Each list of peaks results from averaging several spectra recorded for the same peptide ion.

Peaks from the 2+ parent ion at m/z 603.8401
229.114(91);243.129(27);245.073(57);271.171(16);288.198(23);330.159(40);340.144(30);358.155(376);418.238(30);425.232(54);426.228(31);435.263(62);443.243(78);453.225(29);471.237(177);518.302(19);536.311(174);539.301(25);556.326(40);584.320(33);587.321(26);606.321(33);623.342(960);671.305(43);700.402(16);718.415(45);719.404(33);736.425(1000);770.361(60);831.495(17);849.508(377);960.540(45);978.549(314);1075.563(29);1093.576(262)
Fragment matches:
y2	288.198
y3	435.263
y4	536.311
y5	623.342
y6	736.425
y7	849.508
y8	978.549
y9	1093.576
b2	229.114
b3	358.155
b4	471.237
b5	584.320
y2-NH3	271.171
y3-NH3	418.238
y4-H2O	518.302
y5-NH3	606.321
y6-H2O	718.415
y6-NH3	719.404
y7-H2O	831.495
y8-H2O	960.540
y9-H2O	1075.563
b3-H2O	340.144
b4-H2O	453.225
a3	330.159
a4	443.243
a5	556.326
internal EL	243.129
internal DE	245.073
Peptide candidates:
1. LDELLSTFLR: high, 99%
Modifications: none
Formula: C55H91N13O17
Calculated monoisotopic mass: 1205.6656 Da
Explained intensity: 95%
Backbone bonds with an ion: 8 of 9
Residues whose order the peaks leave open: L9-R10

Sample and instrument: The origin of the sample is Zea mays. MS/MS fragmentation: CID.